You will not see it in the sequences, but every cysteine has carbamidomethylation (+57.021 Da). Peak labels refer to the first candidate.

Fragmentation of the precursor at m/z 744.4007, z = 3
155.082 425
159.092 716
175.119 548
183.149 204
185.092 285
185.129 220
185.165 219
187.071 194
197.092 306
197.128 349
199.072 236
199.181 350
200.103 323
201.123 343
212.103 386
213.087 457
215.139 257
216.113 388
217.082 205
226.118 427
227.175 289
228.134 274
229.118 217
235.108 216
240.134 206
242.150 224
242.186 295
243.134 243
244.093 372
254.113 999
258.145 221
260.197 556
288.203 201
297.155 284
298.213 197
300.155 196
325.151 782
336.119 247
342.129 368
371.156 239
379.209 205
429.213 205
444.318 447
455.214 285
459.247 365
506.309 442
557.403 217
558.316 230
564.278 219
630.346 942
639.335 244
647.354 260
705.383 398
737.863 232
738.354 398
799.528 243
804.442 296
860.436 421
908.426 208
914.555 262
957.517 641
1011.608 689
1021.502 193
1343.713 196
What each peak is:
1011.61 y9
260.20 y2
444.32 y4
506.31 y9(2+)
200.10 b3
242.19 y2-H2O
914.56 y8
799.53 y7
557.40 y5
Putative peptide: AGADGYLLKDSEPDELIALLK, probability 90%
Mods: none
Precursor error: +3.1 ppm
Backbone bonds with an ion: 7 of 20
Species: Aliivibrio salmonicida
Measured neutral mass: 2230.180 Da

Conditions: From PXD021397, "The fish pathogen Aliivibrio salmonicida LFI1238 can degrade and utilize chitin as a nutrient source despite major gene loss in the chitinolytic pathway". Sampled organism(s): Aliivibrio salmonicida LFI1238. Sample details: strain: LFI1238; medium: minimal medium with 1% beta-chitin as sole carbon source; time: mid-exponential phase. Digest: trypsin. Mass spectrometer Q Exactive, fragmentation HCD.